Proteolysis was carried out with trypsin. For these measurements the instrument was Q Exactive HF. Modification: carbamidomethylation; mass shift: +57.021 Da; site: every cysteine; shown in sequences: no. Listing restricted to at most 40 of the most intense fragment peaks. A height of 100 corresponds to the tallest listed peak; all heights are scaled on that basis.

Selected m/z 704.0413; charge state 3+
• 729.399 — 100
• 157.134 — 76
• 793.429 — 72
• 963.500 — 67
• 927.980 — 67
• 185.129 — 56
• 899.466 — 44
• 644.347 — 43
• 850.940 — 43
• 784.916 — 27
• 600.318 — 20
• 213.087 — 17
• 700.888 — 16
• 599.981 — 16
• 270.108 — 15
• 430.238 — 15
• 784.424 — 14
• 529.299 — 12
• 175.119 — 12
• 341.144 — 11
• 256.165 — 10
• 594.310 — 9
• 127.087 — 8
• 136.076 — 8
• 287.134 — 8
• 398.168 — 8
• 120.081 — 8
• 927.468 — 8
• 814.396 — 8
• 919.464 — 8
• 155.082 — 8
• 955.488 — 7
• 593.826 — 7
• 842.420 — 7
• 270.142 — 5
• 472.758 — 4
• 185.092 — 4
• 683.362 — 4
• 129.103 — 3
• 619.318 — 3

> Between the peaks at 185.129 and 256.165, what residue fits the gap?
The observed gap, 71.036, agrees with the residue mass of alanine (A), 71.037.

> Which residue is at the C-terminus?
That is arginine (R).

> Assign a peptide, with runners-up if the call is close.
{"ALAGPDQGITEILMNRPSAR": "99%"}

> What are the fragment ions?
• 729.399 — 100 [y(13)(2+)]
• 157.134 — 76 [a(2)]
• 793.429 — 72 [y(14)(2+)]
• 963.500 — 67 [y(18)(2+)]
• 927.980 — 67 [y(17)(2+)]
• 185.129 — 56 [b(2)]
• 899.466 — 44 [y(16)(2+)]
• 644.347 — 43 [y(11)(2+)]
• 850.940 — 43 [y(15)(2+)]
• 784.916 — 27 [y(14)-NH3(2+)]
• 600.318 — 20 [n/a]
• 213.087 — 17 [int PD]
• 700.888 — 16 [y(12)(2+)]
• 599.981 — 16 [n/a]
• 270.108 — 15 [int GPD]
• 430.238 — 15 [y(4)]
• 784.424 — 14 [y(14)-H2O(2+)]
• 529.299 — 12 [y(9)(2+)]
• 175.119 — 12 [y(1)]
• 341.144 — 11 [int PDQ]
• 256.165 — 10 [b(3)]
• 594.310 — 9 [n/a]
• 127.087 — 8 [int GP-CO]
• 136.076 — 8 [n/a]
• 287.134 — 8 [n/a]
• 398.168 — 8 [int GPDQ]
• 120.081 — 8 [n/a]
• 927.468 — 8 [n/a]
• 814.396 — 8 [y(7)-NH3]
• 919.464 — 8 [y(17)-NH3(2+)]
• 155.082 — 8 [int GP]
• 955.488 — 7 [n/a]
• 593.826 — 7 [y(10)(2+)]
• 842.420 — 7 [y(15)-NH3(2+)]
• 270.142 — 5 [n/a]
• 472.758 — 4 [y(8)(2+)]
• 185.092 — 4 [int PS]
• 683.362 — 4 [y(6)-NH3]
• 129.103 — 3 [n/a]
• 619.318 — 3 [n/a]